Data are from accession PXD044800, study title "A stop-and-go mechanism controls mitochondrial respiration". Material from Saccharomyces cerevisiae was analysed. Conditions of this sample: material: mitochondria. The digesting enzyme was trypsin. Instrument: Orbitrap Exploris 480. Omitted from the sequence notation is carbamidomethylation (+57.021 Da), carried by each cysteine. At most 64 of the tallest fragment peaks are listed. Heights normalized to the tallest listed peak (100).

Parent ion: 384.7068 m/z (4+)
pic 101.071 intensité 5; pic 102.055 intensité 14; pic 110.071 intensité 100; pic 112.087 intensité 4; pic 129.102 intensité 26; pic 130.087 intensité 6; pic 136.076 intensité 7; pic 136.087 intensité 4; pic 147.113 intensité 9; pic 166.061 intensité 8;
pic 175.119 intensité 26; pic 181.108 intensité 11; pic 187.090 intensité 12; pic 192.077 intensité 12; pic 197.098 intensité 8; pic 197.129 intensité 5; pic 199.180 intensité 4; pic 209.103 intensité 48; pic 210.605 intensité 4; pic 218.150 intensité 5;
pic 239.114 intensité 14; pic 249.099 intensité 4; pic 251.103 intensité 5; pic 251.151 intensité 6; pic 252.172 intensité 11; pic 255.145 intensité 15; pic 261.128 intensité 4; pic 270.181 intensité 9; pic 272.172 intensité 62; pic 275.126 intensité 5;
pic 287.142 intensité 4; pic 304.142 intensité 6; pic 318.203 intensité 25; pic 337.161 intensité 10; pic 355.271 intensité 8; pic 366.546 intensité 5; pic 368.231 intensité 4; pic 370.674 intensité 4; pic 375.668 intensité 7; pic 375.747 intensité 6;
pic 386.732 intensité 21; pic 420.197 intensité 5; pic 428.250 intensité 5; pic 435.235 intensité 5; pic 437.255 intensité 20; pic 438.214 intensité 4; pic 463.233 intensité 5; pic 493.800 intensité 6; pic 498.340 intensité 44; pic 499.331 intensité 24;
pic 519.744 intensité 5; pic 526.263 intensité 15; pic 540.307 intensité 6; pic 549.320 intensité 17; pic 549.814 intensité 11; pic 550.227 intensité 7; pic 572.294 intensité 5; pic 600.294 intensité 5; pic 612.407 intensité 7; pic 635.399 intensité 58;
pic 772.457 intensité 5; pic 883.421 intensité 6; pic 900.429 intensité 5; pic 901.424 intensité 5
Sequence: no reliable match
Measured neutral mass: 1534.798 Da